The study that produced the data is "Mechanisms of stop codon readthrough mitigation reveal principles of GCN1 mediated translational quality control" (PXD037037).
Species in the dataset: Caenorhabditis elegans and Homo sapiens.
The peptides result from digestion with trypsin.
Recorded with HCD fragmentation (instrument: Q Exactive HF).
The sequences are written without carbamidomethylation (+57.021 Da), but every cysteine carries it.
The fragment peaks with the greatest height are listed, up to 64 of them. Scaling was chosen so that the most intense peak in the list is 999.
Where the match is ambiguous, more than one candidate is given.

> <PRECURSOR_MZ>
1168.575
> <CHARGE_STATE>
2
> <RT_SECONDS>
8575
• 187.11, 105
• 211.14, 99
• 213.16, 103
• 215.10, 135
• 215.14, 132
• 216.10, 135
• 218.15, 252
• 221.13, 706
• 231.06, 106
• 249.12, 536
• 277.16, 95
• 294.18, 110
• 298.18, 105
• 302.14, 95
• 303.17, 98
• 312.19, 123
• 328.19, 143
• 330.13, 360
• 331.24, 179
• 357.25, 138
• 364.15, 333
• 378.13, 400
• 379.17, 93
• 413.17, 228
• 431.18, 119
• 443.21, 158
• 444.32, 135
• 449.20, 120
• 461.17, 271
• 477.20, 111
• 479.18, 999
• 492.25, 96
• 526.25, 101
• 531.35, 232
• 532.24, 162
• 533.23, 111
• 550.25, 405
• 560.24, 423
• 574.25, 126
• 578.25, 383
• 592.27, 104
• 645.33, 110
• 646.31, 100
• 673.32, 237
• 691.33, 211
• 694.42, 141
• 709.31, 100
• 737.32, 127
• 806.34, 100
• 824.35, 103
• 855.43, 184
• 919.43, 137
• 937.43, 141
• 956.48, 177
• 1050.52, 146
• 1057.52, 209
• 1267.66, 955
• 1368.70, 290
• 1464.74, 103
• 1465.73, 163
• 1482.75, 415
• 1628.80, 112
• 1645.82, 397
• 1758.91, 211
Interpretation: no peptide assigned